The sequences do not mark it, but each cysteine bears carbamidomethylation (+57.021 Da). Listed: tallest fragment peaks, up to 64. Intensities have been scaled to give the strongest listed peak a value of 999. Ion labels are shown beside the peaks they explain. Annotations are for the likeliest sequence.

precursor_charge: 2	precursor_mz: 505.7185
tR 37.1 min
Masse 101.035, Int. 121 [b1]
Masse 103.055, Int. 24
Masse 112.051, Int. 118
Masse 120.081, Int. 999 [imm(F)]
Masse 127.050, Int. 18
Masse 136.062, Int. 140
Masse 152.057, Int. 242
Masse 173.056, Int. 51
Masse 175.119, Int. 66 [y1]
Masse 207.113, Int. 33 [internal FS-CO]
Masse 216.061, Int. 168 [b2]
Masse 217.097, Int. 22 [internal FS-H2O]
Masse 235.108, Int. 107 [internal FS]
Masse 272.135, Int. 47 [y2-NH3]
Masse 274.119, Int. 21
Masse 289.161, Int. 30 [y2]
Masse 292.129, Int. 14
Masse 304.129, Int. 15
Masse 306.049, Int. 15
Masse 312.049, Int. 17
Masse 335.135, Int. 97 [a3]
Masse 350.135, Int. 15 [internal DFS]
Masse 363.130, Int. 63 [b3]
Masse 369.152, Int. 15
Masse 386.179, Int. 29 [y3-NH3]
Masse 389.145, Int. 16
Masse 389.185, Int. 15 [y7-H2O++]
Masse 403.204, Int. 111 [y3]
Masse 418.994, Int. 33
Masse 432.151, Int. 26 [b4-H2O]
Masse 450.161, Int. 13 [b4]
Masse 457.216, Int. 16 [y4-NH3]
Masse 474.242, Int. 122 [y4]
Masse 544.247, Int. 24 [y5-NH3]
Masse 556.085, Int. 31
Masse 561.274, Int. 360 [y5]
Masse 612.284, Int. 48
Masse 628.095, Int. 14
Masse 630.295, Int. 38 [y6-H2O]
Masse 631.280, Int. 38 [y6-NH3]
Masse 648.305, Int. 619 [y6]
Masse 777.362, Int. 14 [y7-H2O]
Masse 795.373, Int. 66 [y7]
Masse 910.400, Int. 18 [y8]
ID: [Carbamyl]-GDFSSANNR
Probability: 99%
Modifications: carbamylation on the N-terminus | Cleavages seen: 8 of 8 | Source protein: Fibrinogen alpha chain (FGA, P02671) | Organism: Homo sapiens | Residues whose order the peaks leave open: none

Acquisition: Derived from Homo sapiens. Conditions of this sample: method: Q Exactive. The digesting enzyme was trypsin. Fragmentation mode: HCD.